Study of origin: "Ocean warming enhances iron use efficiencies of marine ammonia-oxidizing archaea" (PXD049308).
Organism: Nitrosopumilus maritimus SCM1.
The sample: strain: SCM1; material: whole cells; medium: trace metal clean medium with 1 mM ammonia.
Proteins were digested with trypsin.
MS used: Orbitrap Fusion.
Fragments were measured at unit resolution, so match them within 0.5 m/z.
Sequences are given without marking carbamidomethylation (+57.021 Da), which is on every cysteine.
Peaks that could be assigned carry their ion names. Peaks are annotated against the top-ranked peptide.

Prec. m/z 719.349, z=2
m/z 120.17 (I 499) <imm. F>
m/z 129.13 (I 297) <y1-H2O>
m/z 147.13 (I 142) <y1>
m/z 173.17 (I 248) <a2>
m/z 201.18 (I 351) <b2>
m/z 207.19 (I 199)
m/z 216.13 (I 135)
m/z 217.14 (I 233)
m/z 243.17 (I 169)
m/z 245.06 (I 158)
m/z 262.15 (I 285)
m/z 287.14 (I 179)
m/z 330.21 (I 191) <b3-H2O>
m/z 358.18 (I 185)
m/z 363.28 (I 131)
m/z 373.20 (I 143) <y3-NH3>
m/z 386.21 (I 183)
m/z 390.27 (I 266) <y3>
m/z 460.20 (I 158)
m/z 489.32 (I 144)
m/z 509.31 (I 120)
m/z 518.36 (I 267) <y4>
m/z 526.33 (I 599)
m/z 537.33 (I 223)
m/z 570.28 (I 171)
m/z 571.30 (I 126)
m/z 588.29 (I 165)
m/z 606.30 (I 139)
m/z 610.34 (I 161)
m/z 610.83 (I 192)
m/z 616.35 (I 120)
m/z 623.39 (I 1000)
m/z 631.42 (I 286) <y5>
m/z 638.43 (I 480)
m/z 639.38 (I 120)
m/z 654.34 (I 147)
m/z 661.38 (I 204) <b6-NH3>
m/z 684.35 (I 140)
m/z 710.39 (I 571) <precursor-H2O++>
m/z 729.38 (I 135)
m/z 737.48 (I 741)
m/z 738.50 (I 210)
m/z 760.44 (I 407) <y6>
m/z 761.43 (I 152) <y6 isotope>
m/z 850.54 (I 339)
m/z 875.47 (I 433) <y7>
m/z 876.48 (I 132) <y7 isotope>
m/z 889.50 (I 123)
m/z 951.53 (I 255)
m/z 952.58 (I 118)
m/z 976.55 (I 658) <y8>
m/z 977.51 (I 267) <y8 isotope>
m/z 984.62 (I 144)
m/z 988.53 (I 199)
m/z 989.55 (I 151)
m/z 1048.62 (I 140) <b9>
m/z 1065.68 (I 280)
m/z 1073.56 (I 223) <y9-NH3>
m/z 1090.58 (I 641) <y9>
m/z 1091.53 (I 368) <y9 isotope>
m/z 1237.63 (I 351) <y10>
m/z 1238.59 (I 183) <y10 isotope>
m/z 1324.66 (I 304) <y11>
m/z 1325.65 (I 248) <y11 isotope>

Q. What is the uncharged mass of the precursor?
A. Taking the proton mass 1.00728 off the m/z and then multiplying by 2 gives 1436.683 Da.

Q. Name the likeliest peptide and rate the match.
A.
- ISFNTDELQNEK (confidence 99%)

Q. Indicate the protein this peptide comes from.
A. Uncharacterized protein (Nmar_0143, A9A1S2), residues 51 to 62.

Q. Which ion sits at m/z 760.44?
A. m/z 760.44 is assigned as y6, that is, the last 6 residues (ELQNEK), charge 1+.

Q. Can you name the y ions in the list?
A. y1, y3, y4, y5, y6, y7, y8, y9, y10 and y11.

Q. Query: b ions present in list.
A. b2 and b9.